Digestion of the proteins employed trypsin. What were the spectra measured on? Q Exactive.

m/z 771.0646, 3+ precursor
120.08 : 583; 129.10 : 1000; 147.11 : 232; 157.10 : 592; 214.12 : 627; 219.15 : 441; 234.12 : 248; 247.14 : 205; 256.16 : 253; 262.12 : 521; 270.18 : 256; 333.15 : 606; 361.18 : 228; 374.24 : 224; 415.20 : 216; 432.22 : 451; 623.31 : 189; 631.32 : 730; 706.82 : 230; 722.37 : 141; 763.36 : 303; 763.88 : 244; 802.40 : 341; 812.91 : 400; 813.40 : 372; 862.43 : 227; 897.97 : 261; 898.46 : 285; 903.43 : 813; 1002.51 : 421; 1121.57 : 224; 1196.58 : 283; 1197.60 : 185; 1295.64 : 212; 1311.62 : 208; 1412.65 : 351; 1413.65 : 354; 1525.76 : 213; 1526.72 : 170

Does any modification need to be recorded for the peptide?
Yes. Modification(s): carbamidomethylation on C19.

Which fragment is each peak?
120.08: imm. F, 129.10: a_2+, 147.11: y_1+, 157.10: b_2+, 214.12: int(VN), 234.12: int(NF-CO), 256.16: b_3+, 262.12: int(NF), 270.18: int(AVV), 333.15: int(NFA), 374.24: y_4+, 432.22: int(VNFA), 631.32: y_6+, 706.82: y_14++, 763.36: y_15++, 802.40: y_8+, 812.91: y_16++, 862.43: y_17++, 897.97: y_18++, 903.43: y_9+, 1002.51: y_10+, 1121.57: y_11-H2O+, 1196.58: y_12+, 1311.62: y_13+, 1412.65: y_14+, 1413.65: y_14+ M+1, 1525.76: y_15+

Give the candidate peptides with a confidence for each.
GVVNFAVVITDGHVTGNPC(+57.02)GGIK [99%]

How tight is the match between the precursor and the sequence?
Using the theoretical m/z of 771.0670, one obtains an error of -3.1 ppm.

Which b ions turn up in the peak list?
b2 and b3.

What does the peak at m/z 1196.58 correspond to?
The ion at m/z 1196.58 is y_12+, corresponding to the last 12 residues (GHVTGNPCGGIK), charge 1+.